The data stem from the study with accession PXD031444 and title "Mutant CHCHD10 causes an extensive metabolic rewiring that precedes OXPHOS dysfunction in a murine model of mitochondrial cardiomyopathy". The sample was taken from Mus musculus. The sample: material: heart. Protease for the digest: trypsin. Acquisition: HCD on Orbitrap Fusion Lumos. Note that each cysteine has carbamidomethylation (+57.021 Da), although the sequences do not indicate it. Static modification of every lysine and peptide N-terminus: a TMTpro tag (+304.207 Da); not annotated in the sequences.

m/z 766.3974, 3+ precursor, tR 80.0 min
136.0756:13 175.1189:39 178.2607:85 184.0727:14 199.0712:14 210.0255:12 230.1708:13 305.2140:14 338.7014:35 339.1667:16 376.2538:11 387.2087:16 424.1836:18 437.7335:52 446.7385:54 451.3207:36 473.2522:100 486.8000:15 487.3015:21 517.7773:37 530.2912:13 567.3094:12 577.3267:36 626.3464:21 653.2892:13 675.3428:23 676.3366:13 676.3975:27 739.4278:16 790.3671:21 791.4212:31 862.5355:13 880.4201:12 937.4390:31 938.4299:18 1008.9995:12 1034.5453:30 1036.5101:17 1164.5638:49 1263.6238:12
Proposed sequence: GTGGVDTAAVGAVFDISNADR, probability 99%
PTMs: only the fixed ones
Molecular formula: C91[13C]7H158N26[15N]2O35
Mass error: +3.6 ppm
Explained intensity: 32%
Bonds covered: 10 of 20
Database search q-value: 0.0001
Source protein: Creatine kinase M-type (Ckm, P07310)
Protein positions: 321-341
Taxon: Mus musculus
Peak labels:
- 175.12: y1
- 675.34: y6
- 790.37: y7
- 937.44: y8
- 1036.51: y9
- 1164.56: y11
- 1263.62: y12
- 577.33: b4
- 676.40: b5
- 791.42: b6
- 1034.55: b9
- 305.21: whole tag